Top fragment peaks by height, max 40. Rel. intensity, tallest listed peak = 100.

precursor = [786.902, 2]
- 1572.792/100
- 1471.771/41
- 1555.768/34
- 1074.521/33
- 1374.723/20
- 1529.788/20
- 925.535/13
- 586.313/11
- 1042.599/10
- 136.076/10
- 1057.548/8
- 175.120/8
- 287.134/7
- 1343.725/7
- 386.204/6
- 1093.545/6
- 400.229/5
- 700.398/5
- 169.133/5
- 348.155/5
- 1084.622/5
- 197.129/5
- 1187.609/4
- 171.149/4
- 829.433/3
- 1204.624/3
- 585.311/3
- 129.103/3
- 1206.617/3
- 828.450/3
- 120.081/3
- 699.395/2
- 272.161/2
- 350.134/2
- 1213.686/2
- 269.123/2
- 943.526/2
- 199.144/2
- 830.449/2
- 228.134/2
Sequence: ASQVLPWLSSAEER
Reliability: probable, 90%
Matched intensity: 15%; Bond coverage: 4 of 13; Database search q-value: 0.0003; Protein match: Calponin-homology (CH) domain-containing protein (NEMVEDRAFT_v1g211305, A7SF38); Species: Nematostella vectensis; Precursor neutral mass: 1571.789 Da; Order taken from the database: A1-Q3, P6-E13
Fragment matches:
- 1572.792/100 (none)
- 1471.771/41 (none)
- 1555.768/34 (none)
- 1074.521/33 (y9)
- 1374.723/20 (none)
- 1529.788/20 (none)
- 925.535/13 (none)
- 586.313/11 (none)
- 1042.599/10 (none)
- 136.076/10 (none)
- 1057.548/8 (none)
- 175.120/8 (y1)
- 287.134/7 (b3)
- 1343.725/7 (none)
- 386.204/6 (b4)
- 1093.545/6 (none)
- 400.229/5 (none)
- 700.398/5 (none)
- 169.133/5 (none)
- 348.155/5 (none)
- 1084.622/5 (none)
- 197.129/5 (none)
- 1187.609/4 (y10)
- 171.149/4 (none)
- 829.433/3 (none)
- 1204.624/3 (none)
- 585.311/3 (none)
- 129.103/3 (none)
- 1206.617/3 (none)
- 828.450/3 (none)
- 120.081/3 (none)
- 699.395/2 (none)
- 272.161/2 (none)
- 350.134/2 (none)
- 1213.686/2 (none)
- 269.123/2 (b3-18)
- 943.526/2 (none)
- 199.144/2 (none)
- 830.449/2 (none)
- 228.134/2 (none)

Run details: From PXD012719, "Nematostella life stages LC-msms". Sample: Nematostella vectensis. Protease: trypsin. Analysis was carried out on Q Exactive. These are deconvoluted peaks, so an ion of higher charge, the precursor included, can appear at its 1+ m/z.